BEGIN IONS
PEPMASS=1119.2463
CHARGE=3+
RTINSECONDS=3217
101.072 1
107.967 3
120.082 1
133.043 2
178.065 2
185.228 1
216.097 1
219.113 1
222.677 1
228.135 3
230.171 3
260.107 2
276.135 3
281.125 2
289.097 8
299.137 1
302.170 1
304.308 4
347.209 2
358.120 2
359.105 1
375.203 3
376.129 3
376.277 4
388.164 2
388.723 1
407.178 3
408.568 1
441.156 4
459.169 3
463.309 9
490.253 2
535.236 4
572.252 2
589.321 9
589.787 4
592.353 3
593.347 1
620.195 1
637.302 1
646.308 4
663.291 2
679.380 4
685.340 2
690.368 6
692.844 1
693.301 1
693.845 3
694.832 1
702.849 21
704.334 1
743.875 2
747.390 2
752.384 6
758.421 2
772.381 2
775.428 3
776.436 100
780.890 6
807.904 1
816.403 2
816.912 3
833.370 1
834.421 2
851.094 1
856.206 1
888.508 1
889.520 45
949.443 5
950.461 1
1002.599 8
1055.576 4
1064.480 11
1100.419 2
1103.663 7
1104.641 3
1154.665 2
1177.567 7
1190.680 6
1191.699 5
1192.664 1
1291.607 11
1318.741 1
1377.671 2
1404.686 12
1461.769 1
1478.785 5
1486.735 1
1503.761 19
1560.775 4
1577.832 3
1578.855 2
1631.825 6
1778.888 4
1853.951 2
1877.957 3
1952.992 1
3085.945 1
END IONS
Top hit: (tmt)-EMVTGSDDLNLVGAFVC(cam)QSTIIPSESK(tmt)
P(correct): 99%
Matched intensity: 74%
Bonds covered: 25 of 26
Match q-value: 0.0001
Precursor neutral mass: 3354.717 Da
Identified fragments:
101.072	imm(Q)
120.082	imm(F)
133.043	imm(C(cam))
216.097	internal QS
219.113	internal AF
228.135	internal LN
230.171	whole tag
260.107	internal VC(cam)
276.135	internal GAF
289.097	internal C(cam)Q
302.170	internal STI
358.120	internal C(cam)QS-H2O
375.203	internal VGAF
376.129	internal C(cam)QS
376.277	y(1)
388.164	internal VC(cam)Q
388.723	y(5)++
407.178	internal FVC(cam)
463.309	y(2)
490.253	b(2)
535.236	internal FVC(cam)Q
589.321	b(3)
592.353	y(3)
679.380	y(4)
690.368	b(4)
747.390	b(5)
758.421	y(5)-H2O
776.436	y(5)
816.403	b(6)-H2O
834.421	b(6)
889.520	y(6)
949.443	b(7)
1002.599	y(7)
1064.480	b(8)
1103.663	y(8)
1177.567	b(9)
1190.680	y(9)
1291.607	b(10)
1318.741	y(10)
1404.686	b(11)
1461.769	y(11)-NH3
1478.785	y(11)
1486.735	b(12)-NH3
1503.761	b(12)
1560.775	b(13)
1577.832	y(12)
1631.825	b(14)
1778.888	b(15)
1877.957	b(16)

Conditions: The sample was obtained from Rattus norvegicus. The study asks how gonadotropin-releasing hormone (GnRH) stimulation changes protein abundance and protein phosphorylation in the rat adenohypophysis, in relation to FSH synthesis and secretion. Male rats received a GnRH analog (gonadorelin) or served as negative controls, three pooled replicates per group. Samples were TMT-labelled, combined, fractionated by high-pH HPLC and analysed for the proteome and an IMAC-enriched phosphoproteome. Conditions of this sample: material: adenohypophysis; multiplexed conditions: negative control and GnRH (gonadorelin) treated. The digestion used trypsin. Fragmentation was carried out by HCD, with Q Exactive HF as the instrument.